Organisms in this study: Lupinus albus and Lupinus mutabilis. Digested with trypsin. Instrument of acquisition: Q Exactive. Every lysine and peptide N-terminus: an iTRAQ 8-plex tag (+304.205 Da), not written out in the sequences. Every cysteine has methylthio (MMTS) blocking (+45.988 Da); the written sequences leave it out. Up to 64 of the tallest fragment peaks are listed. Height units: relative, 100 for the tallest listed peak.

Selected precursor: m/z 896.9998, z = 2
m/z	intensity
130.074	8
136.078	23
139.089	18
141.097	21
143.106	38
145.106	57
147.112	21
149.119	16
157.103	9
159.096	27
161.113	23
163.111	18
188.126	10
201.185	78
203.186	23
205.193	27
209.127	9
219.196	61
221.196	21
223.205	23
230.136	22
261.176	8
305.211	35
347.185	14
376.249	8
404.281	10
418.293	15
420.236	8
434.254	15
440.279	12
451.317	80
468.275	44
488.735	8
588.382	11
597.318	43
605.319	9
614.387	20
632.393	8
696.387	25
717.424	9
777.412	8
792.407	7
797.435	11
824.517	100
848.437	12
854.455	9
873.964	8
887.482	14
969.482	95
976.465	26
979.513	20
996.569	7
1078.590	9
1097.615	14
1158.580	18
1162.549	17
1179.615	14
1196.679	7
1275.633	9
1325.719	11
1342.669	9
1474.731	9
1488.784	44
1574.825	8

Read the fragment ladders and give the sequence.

Precursor m/z = 896.9998, charge = 2+, neutral mass = 1791.985 Da.

y series | from C-terminus | start H2O + H+ (19.018):
y1 451.317: +432.299 = K(+304.21)
y2 614.387: +163.070 = Y
y4 824.517: +210.130 = a gap (could be L/I + P, in either order)
y6 996.569: +172.052 = a gap (could be D + G, in either order)
y7 1097.615: +101.046 = T
y8 1196.679: +99.064 = V
y9 1325.719: +129.040 = E
Delta mass, final y ion to intact peptide (MH+): 467.27 = Y with the terminal +304.21

We read the b series from the N-terminus, starting from a proton (1.007):
b1 468.275: +467.268 = Y with the terminal +304.21
b2 597.318: +129.043 = E
b3 696.387: +99.069 = V
b4 797.435: +101.048 = T
b5 854.455: +57.020 = G
b6 969.482: +115.027 = D
b8 1179.615: +210.133 = a gap (could be L/I + P, in either order)
The gap from the last b ion to the whole peptide (MH+, less water) is 595.37, which corresponds to a gap (could be K(+304.21) + Y, in either order)

From these steps alone: YEVTGD<gap 210.133>YK.

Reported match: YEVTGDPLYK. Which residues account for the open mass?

210.133: PL, 210.137 by calculation
Its calculated mass is 1791.987 Da, and the precursor gives 1791.985.

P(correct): 0.99
Assignments: intact tag = 305.21, a1 = 440.28, y1 = 451.32, b1 = 468.28, b2 = 597.32, y2 = 614.39, b3 = 696.39, b4 = 797.44, y4 = 824.52, b5 = 854.46, b6 = 969.48, y6 = 996.57, y7 = 1097.62, b8 = 1179.62, y8 = 1196.68, y9 = 1325.72